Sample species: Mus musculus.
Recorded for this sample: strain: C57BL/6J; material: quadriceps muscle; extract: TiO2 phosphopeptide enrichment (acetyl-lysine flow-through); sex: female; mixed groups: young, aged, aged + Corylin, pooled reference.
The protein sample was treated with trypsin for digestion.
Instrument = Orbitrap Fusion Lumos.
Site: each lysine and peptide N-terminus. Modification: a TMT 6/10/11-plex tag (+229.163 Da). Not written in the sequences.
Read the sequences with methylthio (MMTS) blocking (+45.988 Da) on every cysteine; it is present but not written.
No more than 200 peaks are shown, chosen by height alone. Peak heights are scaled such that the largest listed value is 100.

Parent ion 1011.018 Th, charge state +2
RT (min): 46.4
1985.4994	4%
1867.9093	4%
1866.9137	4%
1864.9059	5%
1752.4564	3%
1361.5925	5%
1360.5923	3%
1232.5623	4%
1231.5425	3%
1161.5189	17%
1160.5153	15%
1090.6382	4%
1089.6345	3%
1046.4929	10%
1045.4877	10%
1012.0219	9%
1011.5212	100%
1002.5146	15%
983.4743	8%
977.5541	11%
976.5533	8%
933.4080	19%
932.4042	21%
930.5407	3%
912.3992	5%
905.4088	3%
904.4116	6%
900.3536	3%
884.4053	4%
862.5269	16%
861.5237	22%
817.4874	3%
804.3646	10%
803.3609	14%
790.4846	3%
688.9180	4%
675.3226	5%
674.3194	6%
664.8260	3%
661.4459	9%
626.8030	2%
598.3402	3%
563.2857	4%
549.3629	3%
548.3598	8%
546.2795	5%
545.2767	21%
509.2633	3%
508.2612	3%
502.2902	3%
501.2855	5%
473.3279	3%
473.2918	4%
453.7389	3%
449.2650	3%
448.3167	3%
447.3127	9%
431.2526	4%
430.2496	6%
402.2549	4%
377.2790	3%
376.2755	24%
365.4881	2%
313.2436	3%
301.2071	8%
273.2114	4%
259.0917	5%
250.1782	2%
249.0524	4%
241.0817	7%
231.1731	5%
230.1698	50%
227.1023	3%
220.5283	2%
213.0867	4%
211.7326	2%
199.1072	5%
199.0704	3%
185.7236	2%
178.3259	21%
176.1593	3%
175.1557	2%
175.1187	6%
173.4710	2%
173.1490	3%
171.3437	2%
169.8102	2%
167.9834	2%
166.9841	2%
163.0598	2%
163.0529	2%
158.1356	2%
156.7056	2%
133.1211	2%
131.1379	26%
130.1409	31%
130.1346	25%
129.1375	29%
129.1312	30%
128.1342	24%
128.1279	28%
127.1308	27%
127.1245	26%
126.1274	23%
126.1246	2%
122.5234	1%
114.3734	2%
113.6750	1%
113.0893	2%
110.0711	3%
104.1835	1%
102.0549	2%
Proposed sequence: AEDEEEIN[Deamidated]AELTAK
Confidence: 99%
Other candidates: none
PTMs: deamidation on N8; Formula: C80[13C]8H143N17[15N]2O34; Matched intensity: 67%; Bond coverage: 13 of 13; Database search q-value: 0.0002; Precursor neutral mass: 2020.021 Da; Order not fixed by the main ion series: none
Fragment assignments: 102.0549 [imm(E)], 126.1246 [reporter], 126.1274 [reporter], 127.1245 [reporter], 127.1308 [reporter], 128.1279 [reporter], 128.1342 [reporter], 129.1312 [reporter], 129.1375 [reporter], 130.1346 [reporter], 130.1409 [reporter], 131.1379 [reporter], 230.1698 [whole tag], 231.1731 [whole tag+i], 241.0817 [int EE-H2O], 259.0917 [int EE], 273.2114 [a1], 301.2071 [b1], 376.2755 [y1], 377.2790 [y1+i], 402.2549 [a2], 430.2496 [b2], 447.3127 [y2], 448.3167 [y2+i], 545.2767 [b3], 546.2795 [b3+i], 548.3598 [y3], 549.3629 [y3+i], 661.4459 [y4], 674.3194 [b4], 675.3226 [b4+i], 790.4846 [y5], 803.3609 [b5], 804.3646 [b5+i], 861.5237 [y6], 862.5269 [y6+i], 904.4116 [a6], 905.4088 [a6+i], 932.4042 [b6], 933.4080 [b6+i], 976.5533 [y7], 1002.5146 [parent-NH3^2], 1045.4877 [b7], 1046.4929 [b7+i], 1089.6345 [y8], 1160.5153 [b8], 1161.5189 [b8+i], 1231.5425 [b9], 1360.5923 [b10], 1361.5925 [b10+i]